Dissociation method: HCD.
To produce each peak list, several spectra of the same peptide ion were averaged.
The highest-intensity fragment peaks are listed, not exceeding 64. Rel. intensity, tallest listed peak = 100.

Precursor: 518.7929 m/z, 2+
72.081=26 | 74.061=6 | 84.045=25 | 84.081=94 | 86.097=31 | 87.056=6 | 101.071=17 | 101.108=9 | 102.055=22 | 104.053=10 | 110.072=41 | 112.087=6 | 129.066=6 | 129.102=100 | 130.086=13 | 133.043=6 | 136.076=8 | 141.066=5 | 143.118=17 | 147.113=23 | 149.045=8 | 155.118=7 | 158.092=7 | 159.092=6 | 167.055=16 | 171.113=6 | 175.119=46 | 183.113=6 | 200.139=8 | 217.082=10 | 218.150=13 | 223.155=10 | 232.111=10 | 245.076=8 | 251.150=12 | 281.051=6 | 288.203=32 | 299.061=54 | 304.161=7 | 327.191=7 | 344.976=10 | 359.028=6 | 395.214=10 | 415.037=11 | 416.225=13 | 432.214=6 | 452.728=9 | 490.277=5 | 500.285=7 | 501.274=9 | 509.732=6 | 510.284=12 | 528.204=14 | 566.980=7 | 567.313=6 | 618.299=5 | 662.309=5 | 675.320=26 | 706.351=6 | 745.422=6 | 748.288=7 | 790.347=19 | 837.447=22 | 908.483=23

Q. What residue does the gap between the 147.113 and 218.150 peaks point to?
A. It works out to 71.037, which fits alanine (A) (residue mass 71.037).

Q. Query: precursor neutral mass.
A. Computed: 1035.571 Da. Method: (m/z − 1.00728) × 2.

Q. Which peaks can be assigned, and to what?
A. 84.045 immonium Q-NH3; 84.081 immonium K-NH3; 86.097 immonium L/I; 101.071 immonium Q; 101.108 a(1); 129.102 y(1)-H2O; 130.086 y(1)-NH3; 136.076 immonium Y; 147.113 y(1); 183.113 b(2)-NH3; 200.139 b(2); 218.150 y(2); 510.284 precursor-NH3 2+; 706.351 b(6); 837.447 y(7); 908.483 y(8)

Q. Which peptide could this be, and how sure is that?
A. KASYQQLAK
Conf.: confident
Lower-ranked matches: none